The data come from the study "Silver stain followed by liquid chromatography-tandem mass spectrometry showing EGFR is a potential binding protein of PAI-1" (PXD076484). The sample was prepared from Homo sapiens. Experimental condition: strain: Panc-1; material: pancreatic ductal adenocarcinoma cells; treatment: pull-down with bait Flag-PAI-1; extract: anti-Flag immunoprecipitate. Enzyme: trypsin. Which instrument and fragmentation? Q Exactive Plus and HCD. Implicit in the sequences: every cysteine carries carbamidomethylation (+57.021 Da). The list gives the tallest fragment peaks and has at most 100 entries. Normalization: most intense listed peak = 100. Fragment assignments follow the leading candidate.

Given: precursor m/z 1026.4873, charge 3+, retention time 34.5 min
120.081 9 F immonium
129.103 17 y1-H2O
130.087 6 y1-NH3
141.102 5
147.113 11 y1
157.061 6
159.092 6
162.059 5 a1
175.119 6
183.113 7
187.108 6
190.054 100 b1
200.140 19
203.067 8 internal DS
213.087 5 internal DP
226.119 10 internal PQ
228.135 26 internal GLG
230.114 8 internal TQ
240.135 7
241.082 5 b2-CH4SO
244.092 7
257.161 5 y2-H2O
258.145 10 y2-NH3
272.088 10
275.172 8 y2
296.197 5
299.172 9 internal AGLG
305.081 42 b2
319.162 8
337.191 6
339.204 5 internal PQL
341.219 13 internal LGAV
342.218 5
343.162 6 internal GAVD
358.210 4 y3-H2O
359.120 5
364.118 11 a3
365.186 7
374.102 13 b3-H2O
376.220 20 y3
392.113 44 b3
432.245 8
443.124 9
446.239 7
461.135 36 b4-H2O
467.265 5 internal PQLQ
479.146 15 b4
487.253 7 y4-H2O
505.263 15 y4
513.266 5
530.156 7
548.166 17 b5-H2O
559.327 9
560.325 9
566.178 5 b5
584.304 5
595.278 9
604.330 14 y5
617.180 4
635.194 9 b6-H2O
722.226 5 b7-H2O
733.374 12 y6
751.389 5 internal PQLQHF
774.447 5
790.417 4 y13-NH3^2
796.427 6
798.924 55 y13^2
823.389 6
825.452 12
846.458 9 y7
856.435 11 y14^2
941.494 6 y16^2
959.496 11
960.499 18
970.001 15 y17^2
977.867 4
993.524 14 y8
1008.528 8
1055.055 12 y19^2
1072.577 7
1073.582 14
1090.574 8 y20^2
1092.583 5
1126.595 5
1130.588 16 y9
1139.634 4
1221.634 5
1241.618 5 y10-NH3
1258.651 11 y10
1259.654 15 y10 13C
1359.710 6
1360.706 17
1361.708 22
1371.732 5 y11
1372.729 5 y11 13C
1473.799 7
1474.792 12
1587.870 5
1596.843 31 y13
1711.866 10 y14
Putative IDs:
* (+42.01)-M(+15.99)DSSSSSSAAGLGAVDPQLQHFIEVETQK [99%]
Modified residues: acetylation on the N-terminus and oxidation on M1
Mass error: +3.4 ppm
Intensity explained: 68%
Backbone bonds with an ion: 22 of 28
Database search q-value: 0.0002
Protein: Mitochondrial import inner membrane translocase subunit Tim8 A (TIMM8A, O60220)
Residues: 1-29
Species: Homo sapiens